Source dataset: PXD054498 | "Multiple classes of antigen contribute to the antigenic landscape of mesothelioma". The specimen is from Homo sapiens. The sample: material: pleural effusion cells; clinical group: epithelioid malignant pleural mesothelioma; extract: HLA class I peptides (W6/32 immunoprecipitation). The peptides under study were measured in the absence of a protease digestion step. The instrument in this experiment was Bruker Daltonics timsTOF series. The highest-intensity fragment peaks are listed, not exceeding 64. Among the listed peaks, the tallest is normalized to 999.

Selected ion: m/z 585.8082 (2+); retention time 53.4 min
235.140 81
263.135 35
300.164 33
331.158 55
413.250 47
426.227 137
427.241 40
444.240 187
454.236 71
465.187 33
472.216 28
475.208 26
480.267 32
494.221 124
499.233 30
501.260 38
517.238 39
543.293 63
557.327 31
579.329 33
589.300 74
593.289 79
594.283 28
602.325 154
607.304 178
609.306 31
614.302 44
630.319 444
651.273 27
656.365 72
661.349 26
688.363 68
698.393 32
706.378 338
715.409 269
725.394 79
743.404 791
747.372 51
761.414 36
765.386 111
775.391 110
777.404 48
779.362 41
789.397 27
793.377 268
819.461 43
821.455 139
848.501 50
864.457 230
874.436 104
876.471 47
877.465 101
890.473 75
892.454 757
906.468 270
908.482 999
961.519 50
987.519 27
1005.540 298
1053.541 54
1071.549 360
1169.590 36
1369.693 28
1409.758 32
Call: VYSDKLWIF
Estimated probability: 99%
Could also be: n/a
Molecular formula: C59H83N11O14
Monoisotopic mass: 1169.6121 Da
Precursor mass error: -8.7 ppm
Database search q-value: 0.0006
Species: Homo sapiens
Neutral mass: 1169.602 Da
Order taken from the database: none
Annotated peaks:
m/z 235.140: a2+
m/z 263.135: b2+
m/z 331.158: int SDK
m/z 413.250: int LWI
m/z 444.240: int SDKL
m/z 465.187: b4+
m/z 494.221: int YSDK
m/z 543.293: int DKLW
m/z 593.289: b5+
m/z 594.283: b5+ isotope
m/z 688.363: b6-H2O+
m/z 706.378: b6+
m/z 821.455: y6+
m/z 864.457: a7+
m/z 874.436: b7-H2O+
m/z 890.473: y7-H2O+
m/z 892.454: b7+
m/z 908.482: y7+
m/z 987.519: b8-H2O+
m/z 1005.540: b8+
m/z 1053.541: y8-H2O+
m/z 1071.549: y8+